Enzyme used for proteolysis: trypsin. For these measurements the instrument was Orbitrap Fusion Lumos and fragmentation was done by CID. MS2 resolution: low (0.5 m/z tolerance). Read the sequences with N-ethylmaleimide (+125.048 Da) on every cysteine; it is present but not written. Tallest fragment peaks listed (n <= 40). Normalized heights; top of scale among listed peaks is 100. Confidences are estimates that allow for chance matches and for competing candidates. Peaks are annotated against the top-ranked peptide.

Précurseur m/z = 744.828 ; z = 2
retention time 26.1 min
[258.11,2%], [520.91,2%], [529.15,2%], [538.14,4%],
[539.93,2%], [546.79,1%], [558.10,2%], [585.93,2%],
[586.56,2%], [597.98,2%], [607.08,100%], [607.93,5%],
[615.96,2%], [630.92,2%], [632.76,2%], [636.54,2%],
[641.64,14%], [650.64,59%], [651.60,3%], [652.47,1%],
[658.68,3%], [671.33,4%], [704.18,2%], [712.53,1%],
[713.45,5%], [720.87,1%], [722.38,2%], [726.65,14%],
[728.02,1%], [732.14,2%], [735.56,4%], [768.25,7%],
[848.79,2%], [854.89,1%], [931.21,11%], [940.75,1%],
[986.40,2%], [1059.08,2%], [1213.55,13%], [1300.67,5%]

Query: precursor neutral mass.
1487.641 Da, i.e. (m/z − 1.00728) × 2.

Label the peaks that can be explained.
y4 at 538.14, y6 at 768.25, y7 at 931.21, y10^2 at 607.08, y11 at 1300.67, y11^2 at 650.64, b6 at 558.10, y11-H2O^2 at 641.64, y10 or b11 at 1213.55, parent-H2O^2 at 735.56

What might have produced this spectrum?
#1 STSPGQYTEDFEK (0.99)

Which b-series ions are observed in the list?
b6.

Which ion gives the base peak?
m/z 607.08 is labelled y10^2, which refers to the last 10 residues (PGQYTEDFEK), charge 2+.